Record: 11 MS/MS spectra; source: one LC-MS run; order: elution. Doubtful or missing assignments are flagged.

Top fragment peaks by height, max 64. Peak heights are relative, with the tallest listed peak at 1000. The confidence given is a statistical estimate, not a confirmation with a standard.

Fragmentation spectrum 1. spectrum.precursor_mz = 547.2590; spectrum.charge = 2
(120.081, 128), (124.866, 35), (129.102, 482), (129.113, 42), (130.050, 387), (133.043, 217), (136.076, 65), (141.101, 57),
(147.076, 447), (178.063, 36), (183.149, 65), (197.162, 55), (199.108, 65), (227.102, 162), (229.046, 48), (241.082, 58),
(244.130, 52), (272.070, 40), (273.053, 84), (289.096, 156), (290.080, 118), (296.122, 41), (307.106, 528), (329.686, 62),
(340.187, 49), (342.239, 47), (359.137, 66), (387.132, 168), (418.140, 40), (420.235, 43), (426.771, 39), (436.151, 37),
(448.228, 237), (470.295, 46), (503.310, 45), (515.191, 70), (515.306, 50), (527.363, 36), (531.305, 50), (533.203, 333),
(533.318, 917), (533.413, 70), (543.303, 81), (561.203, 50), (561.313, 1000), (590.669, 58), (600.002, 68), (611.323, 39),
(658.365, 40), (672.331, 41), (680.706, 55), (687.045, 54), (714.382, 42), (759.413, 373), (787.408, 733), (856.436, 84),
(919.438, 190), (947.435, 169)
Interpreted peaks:
mz,ion
147.076,y1+
307.106,y2+
436.151,y3+
533.203,y4+
448.228,b4+
561.313,b5+
658.365,b6+
329.686,b6++
787.408,b7+
947.435,b8+
130.050,y1-NH3+
289.096,y2-H2O+
290.080,y2-NH3+
418.140,y3-H2O+
515.191,y4-H2O+
543.303,b5-H2O+
129.113,a1+
420.235,a4+
533.318,a5+
759.413,a7+
919.438,a8+
199.108,int PE-CO
227.102,int PE
340.187,int IPE
387.132,int PEC(+57.02)
120.081,imm F
133.043,imm C(cam)
Best candidate: RGFSIPEC(+57.02)Q - 99%
Chemical formula: C46H72N14O15S
Monoisotopic mass: 1092.5022 Da
Bonds covered: 5 of 8
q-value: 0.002
Source protein: Citrate synthase, mitochondrial (CS, O75390)
Taxon: Homo sapiens
Cleavage: one end was not made by the enzyme
Order not shown by the fragments: R1-S4

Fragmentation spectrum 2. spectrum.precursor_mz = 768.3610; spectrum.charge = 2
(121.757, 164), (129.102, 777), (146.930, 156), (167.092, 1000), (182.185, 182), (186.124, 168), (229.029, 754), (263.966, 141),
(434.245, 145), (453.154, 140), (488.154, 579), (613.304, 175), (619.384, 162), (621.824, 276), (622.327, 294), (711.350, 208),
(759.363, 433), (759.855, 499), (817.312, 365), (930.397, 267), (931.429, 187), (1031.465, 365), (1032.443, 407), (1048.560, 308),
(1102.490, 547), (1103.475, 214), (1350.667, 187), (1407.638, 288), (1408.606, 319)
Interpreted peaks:
mz,ion
488.154,y3+
817.312,y6+
930.397,y7+
1031.465,y8+
1102.490,y9+
1407.638,y12+
186.124,b2+
434.245,b4+
1048.560,b10+
621.824,b11++
613.304,b11-NH3++
759.363,precursor-H2O++
759.855,precursor-NH3++
622.327,b11++ M+1
Best candidate: KGTFATLSELH(+57.02)C(+57.02)D - 70%

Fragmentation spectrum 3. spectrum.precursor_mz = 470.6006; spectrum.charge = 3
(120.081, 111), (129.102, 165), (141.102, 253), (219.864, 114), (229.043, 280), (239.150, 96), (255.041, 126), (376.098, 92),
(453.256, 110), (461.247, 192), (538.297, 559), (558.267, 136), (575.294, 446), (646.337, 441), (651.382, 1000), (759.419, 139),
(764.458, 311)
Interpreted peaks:
mz,ion
538.297,y4+
651.382,y5+
764.458,y6+
461.247,b3+
575.294,b4+
646.337,b5+
759.419,b6+
558.267,b4-NH3+
120.081,imm F
Best candidate: (+57.02)-KFQNALLVRYT - 55%

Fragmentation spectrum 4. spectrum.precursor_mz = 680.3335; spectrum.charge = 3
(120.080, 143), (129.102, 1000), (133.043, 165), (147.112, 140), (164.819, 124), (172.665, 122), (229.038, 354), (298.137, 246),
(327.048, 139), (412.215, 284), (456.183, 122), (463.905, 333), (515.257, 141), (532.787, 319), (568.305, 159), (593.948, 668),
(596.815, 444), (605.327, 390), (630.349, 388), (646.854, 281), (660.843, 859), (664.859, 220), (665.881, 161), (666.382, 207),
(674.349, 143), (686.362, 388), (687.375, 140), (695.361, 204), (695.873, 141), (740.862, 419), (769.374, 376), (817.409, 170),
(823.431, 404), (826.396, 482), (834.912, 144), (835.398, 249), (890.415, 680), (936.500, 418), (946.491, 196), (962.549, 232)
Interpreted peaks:
mz,ion
686.362,b5+
823.431,b6+
412.215,b6++
936.500,b7+
532.787,b8++
568.305,b9++
596.815,b10++
660.843,b11++
740.862,b12++
769.374,b13++
826.396,b14++
890.415,b15++
133.043,imm C(cam)
Best candidate: MRE(+57.02)IVHIQAGQC(+57.02)GNQIGA - 25%; else (+57.02)-MREIVHIQAGQC(+57.02)GNQIGA - 15%; else (+57.02)-MREIVHLQAGQC(+57.02)GNQIGA - 15%; else M(+57.02)REIVHIQAGQC(+57.02)GNQIGA - 10%

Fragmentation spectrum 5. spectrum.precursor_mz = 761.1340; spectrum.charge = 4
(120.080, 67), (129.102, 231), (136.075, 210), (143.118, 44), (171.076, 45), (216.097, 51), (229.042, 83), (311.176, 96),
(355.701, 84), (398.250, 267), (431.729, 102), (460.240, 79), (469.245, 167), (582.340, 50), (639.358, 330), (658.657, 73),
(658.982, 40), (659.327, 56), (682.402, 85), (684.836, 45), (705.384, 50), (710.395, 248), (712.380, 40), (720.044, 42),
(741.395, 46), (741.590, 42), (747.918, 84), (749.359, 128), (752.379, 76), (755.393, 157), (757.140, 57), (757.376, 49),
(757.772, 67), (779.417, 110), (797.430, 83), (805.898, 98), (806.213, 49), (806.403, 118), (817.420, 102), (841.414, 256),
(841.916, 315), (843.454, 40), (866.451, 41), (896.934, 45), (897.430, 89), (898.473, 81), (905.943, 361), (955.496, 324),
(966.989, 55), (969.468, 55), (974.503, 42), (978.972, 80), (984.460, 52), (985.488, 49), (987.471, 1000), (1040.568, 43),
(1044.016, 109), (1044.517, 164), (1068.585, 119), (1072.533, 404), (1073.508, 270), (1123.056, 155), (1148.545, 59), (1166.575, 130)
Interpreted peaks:
mz,ion
755.393,y6+
984.460,y8+
684.836,y11++
749.359,y12++
805.898,y13++
841.414,y14++
905.943,y15++
987.471,y16++
658.657,y16+++
1044.016,y17++
1072.533,y18++
1123.056,y19++
1166.575,y20++
398.250,b4+
582.340,b6+
639.358,b7+
710.395,b8+
355.701,b8++
797.430,b9+
898.473,b10+
955.496,b11+
1068.585,b12+
896.934,y15-H2O++
897.430,y15-NH3++
978.972,y16-NH3++
311.176,b7-H2O++
779.417,b9-H2O+
469.245,b11-H2O++
682.402,a8+
216.097,int SGA
136.075,imm Y
806.403,y13++ M+1
841.916,y14++ M+1
1044.517,y17++ M+1
Best candidate: RAAVPSGASTGIYEALELRDNDKTRYMG - 99%
Chemical formula: C129H209N39O44S
Monoisotopic mass: 3040.5036 Da
Bonds covered: 15 of 27
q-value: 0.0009
Source protein: Alpha-enolase (ENO1, P06733)
Taxon: Homo sapiens
Cleavage: one end was not made by the enzyme
Order not shown by the fragments: R1-V4, P5-S6, L18-D20, N21-D22, K23-G28

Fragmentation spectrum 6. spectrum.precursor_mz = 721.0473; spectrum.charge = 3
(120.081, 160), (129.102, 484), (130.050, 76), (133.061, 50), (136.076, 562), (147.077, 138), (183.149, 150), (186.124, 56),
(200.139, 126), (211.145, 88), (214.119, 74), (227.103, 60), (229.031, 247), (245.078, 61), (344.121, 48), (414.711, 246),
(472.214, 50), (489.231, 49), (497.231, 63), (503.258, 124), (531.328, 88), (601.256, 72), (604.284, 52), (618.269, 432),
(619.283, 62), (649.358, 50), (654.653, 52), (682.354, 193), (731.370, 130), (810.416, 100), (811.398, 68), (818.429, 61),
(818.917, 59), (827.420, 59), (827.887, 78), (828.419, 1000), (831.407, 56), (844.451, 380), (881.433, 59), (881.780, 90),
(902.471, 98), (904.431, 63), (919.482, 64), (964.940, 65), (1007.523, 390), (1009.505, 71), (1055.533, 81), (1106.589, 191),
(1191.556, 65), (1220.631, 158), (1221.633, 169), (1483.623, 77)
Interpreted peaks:
mz,ion
147.077,y1+
503.258,y5+
731.370,y7+
828.419,y8+
414.711,y8++
1055.533,y10+
200.139,b2+
531.328,b5+
844.451,b8+
1007.523,b9+
1106.589,b10+
1220.631,b11+
130.050,y1-NH3+
601.256,y6-NH3+
811.398,y8-NH3+
827.420,b8-NH3+
183.149,int LP-CO
186.124,int GK
211.145,int LP
214.119,int VN
227.103,int PE
344.121,int N(+0.98)GNG
489.231,int PEYV
120.081,imm F
136.076,imm Y
1221.633,b11+ M+1
Best candidate: KAFLASPEYVNLPIN(+0.98)GNGKQ - 95%
Chemical formula: C98H153N25O30
Monoisotopic mass: 2160.1215 Da
Bonds covered: 10 of 19
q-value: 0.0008
Source protein: Glutathione S-transferase P (GSTP1, P09211)
Taxon: Homo sapiens
Order not shown by the fragments: K1-A2, F3-A5, S6-E8, I14-N15, G16-K19

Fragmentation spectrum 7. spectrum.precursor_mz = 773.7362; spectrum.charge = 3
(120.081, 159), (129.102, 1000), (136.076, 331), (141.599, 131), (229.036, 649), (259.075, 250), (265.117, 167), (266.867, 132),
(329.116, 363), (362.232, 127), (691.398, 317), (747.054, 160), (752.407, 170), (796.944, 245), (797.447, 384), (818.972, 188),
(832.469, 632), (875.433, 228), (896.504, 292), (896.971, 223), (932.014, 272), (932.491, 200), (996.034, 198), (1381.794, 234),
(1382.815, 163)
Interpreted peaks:
mz,ion
329.116,y2+
1381.794,b12+
691.398,b12++
796.944,b14++
832.469,b15++
896.504,b16++
932.014,b17++
996.034,b18++
265.117,y2-CH4SO+
136.076,imm Y
797.447,b14++ M+1
Best candidate: KALQVGC(+57.02)LLRLEPNAQAQM(+15.99)Y - 90%
Chemical formula: C100H167N29O30S2
Monoisotopic mass: 2318.1875 Da
Bonds covered: 6 of 19
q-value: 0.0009
Source protein: AP-2 complex subunit alpha-1 (AP2A1, O95782)
Taxon: Homo sapiens
Cleavage: one end was not made by the enzyme
Order not shown by the fragments: K1-E12, P13-N14, M19-Y20

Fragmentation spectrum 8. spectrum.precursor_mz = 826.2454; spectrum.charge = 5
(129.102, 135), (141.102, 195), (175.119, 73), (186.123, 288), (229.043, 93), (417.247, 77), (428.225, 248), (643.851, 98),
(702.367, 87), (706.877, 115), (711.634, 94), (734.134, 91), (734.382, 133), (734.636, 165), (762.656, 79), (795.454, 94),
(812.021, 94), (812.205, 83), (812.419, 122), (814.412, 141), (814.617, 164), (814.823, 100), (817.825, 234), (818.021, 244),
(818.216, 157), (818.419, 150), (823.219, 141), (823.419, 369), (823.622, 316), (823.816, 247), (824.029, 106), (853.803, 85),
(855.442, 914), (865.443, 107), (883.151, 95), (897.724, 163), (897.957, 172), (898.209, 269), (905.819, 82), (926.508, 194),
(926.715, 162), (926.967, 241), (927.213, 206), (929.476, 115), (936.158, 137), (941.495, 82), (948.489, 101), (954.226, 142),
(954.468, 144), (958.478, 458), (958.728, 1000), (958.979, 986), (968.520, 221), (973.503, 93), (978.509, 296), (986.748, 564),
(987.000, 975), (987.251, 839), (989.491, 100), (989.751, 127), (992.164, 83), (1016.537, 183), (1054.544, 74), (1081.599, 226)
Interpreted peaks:
mz,ion
175.119,y1+
855.442,y7+
428.225,y7++
968.520,y8+
1081.599,y9+
814.412,y21+++
978.509,b26+++
Best candidate: KAGQVIRIIC(+57.02)ILSHPIKN(+0.98)TNDANSC(+57.02)QIIIPQNQVNR - 15%; else KAGQVIRIIC(+57.02)ILSHPIKNTN(+0.98)DANSC(+57.02)QIIIPQNQVNR - 15%; else KAGQVIRIIC(+57.02)ILSHPIKNTNDAN(+0.98)SC(+57.02)QIIIPQNQVNR - 15%; else KAGQVIRIIC(+57.02)ILSHPIKNTNDANSC(+57.02)QIIIPQNQVNR via the M+1 peak - 10%

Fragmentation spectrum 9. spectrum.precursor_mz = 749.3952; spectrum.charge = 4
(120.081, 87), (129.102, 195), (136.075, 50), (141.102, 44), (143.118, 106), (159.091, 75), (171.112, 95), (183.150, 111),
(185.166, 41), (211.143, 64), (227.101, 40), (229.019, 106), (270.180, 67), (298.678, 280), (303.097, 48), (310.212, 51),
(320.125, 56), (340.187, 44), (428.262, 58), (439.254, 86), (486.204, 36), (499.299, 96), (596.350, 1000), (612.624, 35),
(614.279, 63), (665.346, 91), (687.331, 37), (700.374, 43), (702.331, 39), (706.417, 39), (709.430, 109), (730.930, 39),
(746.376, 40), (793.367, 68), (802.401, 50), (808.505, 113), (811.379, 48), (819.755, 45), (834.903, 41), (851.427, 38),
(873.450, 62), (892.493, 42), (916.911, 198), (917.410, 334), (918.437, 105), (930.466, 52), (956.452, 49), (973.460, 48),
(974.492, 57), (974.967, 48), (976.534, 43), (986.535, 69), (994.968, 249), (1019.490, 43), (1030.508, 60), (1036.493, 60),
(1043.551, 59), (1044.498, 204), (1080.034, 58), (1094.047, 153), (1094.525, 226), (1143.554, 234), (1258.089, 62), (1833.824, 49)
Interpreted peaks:
mz,ion
428.262,y4+
499.299,y5+
596.350,y6+
298.678,y6++
709.430,y7+
808.505,y8+
802.401,b7+
930.466,b8+
1043.551,b9+
994.968,b17++
1044.498,b18++
1143.554,b20++
143.118,int LG-CO
171.112,int LG
183.150,int LP-CO
211.143,int LP
310.212,int VIP
486.204,int LPDC(+57.02)
136.075,imm Y
Best candidate: KGYLGPE(+57.02)QLPDC(+57.02)LKGC(+57.02)DVVVIPAGVPR - 30%

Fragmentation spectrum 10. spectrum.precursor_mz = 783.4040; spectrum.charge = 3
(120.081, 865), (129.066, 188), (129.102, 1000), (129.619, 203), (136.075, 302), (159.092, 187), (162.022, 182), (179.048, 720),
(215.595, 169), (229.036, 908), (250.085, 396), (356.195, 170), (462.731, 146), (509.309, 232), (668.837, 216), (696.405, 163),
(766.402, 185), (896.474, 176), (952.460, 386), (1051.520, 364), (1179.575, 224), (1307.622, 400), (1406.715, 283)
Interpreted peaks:
mz,ion
179.048,y1+
250.085,y2+
952.460,b9+
1051.520,b10+
1179.575,b12+
1307.622,b13+
1406.715,b14+
129.066,int GA
356.195,int VGAQ
509.309,int PLGAGI
120.081,imm F
136.075,imm Y
Best candidate: KNFYGGN(+0.98)GIVGAQVPLGAGIALAC(+57.02) - 75%; else KN(+0.98)FYGGNGIVGAQVPLGAGIALAC(+57.02) - 10%
Source protein: Pyruvate dehydrogenase E1 component subunit alpha, somatic form, mitochondrial (PDHA1, P08559)
Taxon: Homo sapiens

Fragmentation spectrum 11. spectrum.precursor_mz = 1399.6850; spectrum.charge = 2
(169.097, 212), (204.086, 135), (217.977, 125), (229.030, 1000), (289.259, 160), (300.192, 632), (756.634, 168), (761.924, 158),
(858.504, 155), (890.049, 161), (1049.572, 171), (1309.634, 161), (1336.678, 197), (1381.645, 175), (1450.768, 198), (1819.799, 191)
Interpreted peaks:
mz,ion
300.192,y3+
858.504,b7+
1336.678,b11+
Best candidate: KIVEFLQSFDEITAM(+15.99)TGDGVNDAPAL via the M+1 peak - 60%

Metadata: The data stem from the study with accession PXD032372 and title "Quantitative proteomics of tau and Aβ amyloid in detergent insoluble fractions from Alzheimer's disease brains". The sample derives from Homo sapiens. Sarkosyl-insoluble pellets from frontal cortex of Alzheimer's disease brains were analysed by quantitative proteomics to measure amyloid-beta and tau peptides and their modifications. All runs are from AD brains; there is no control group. The sample: material: frontal cortex; clinical group: Alzheimer's disease. The digest was prepared with Lys-N. MS/MS on Orbitrap Eclipse, fragmentation by HCD.